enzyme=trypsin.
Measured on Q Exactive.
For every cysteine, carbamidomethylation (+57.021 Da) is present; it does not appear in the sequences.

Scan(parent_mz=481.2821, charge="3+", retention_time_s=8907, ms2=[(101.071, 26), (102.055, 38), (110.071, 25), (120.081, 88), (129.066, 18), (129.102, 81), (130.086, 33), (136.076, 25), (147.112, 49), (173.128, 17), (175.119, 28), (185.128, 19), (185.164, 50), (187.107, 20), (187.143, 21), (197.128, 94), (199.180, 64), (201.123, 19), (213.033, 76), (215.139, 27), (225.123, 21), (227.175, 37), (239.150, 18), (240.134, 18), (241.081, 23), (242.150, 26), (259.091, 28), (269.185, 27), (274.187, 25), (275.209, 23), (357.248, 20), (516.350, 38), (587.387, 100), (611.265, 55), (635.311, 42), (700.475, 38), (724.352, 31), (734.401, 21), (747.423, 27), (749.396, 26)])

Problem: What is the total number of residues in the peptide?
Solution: Length: 12 residues.

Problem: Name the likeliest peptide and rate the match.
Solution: QLEEELLALQKK (confidence 0.99)

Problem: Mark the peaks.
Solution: 587.387 y5 | 129.102 y1-H2O | 611.265 b5-H2O | 147.112 y1 | 516.350 y4 | 102.055 immonium E | 700.475 y6 | 130.086 y1-NH3 | 724.352 b6-H2O | 101.071 a1 | 242.150 b2 | 275.209 y2 | 225.123 b2-NH3

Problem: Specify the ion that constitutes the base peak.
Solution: m/z 587.387 is identified as y5, representing the last 5 residues (ALQKK), charge 1+.